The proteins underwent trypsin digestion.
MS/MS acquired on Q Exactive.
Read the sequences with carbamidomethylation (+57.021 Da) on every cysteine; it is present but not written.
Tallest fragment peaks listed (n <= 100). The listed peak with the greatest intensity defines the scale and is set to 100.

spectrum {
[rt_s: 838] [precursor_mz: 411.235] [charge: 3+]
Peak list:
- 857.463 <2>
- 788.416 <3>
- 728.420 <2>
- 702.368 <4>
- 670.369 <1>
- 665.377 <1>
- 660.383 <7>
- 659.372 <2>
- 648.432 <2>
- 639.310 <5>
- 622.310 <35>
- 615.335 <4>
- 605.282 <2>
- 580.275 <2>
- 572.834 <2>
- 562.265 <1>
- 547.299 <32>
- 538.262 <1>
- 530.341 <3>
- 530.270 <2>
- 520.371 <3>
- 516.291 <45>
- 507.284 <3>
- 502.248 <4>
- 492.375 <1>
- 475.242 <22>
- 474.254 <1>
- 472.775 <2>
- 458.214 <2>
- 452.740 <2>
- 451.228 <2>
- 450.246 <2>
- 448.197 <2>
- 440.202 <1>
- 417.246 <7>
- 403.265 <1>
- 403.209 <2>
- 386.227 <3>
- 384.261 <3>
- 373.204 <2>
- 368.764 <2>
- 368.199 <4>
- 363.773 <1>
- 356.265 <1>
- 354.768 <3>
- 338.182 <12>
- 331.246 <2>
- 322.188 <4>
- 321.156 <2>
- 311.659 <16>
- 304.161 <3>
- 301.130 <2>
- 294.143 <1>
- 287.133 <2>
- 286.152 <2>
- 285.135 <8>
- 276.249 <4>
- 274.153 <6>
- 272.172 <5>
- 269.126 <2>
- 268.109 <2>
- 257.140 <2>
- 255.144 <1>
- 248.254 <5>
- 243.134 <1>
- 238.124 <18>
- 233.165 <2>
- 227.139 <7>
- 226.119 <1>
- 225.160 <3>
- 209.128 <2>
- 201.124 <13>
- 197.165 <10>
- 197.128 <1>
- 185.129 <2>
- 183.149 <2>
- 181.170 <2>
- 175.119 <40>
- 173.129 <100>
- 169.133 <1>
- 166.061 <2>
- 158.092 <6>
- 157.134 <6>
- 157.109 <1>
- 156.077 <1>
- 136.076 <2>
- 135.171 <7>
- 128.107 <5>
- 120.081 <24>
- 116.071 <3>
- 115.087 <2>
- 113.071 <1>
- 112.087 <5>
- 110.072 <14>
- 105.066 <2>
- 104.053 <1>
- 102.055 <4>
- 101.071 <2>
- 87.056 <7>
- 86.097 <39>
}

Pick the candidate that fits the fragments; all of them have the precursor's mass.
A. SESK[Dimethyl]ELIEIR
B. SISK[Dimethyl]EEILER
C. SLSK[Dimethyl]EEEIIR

Answer: B

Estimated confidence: high
Assignments: 86.097 L/I immonium, 102.055 E immonium, 112.087 R-NH3 immonium, 157.109 y1-H2O, 158.092 y1-NH3, 173.129 a2, 175.119 y1, 201.124 b2, 209.128 y3 2+, 243.134 internal-EI, 286.152 y2-H2O, 287.133 y2-NH3, 304.161 y2, 417.246 y3, 472.775 y7 2+, 502.248 internal-SK[Dimethyl]EE, 507.284 y8-H2O 2+, 516.291 y8 2+, 572.834 y9 2+, 659.372 y5, 702.368 b6, 788.416 y6